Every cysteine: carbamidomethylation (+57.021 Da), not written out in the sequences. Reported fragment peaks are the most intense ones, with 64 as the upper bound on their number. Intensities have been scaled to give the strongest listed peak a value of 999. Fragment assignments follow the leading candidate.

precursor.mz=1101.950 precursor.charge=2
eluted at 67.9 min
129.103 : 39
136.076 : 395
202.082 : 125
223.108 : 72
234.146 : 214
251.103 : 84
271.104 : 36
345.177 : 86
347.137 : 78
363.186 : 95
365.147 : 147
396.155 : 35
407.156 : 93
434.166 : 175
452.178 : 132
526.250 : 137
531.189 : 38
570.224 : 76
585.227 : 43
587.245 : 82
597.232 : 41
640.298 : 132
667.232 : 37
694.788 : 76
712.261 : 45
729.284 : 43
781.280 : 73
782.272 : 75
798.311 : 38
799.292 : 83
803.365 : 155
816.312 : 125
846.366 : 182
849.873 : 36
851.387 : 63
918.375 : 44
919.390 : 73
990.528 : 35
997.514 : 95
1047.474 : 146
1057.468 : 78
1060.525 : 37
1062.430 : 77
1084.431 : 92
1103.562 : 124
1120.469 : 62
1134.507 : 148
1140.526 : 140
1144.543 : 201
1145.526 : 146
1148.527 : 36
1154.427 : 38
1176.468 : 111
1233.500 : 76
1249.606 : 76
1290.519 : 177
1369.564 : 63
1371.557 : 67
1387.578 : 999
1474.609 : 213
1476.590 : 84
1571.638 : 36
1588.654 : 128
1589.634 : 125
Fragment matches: 234.146 is y2 +SK, 363.186 is y3 +E, 526.250 is y4 +Y, 640.298 is y5 +N, 803.365 is y6 +Y, 918.375 is y7 +D, 1062.430 is y9 +GS, 1176.468 is y11 +GG, 1233.500 is y12 +G, 1290.519 is y13 +G, 1387.578 is y14 +P, 1474.609 is y15 +S, 1588.654 is y16 +N, 251.103 is b2 +YS, 365.147 is b3 +N, 452.178 is b4 +S, 729.284 is b6 +YN, 816.312 is b7 +S, 1084.431 is b11, 129.103 is y1-18, 345.177 is y3-18, 1369.564 is y14-18, 1571.638 is y16-17, 347.137 is b3-18, 434.166 is b4-18, 597.232 is b5-18, 712.261 is b6-17, 798.311 is b7-18, 799.292 is b7-17, 223.108 is a2, 202.082 is int(SN), 407.156 is int(NYE), 570.224 is int(YNYE), 136.076 is imm Y
Peptide call: YSNSYNSPGGGGGSDYNYESK
Probability: 99%
Chemical formula: C93H127N25O38 | Theoretical neutral mass: 2201.8774 Da | Matched intensity: 65% | Taxon: Homo sapiens | Observed mass: 2201.885 Da

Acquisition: The sample was obtained from Homo sapiens. The sample: material: cultured cells; method: SILAC triplex (light, medium, heavy), Q Exactive HCD DDA; mixed cell types: embryonic stem cells, embryonic stem cell-derived MSC, bone marrow-derived MSC; extract: chromatin-bound protein fraction; fraction: 1. Acquired with HCD fragmentation.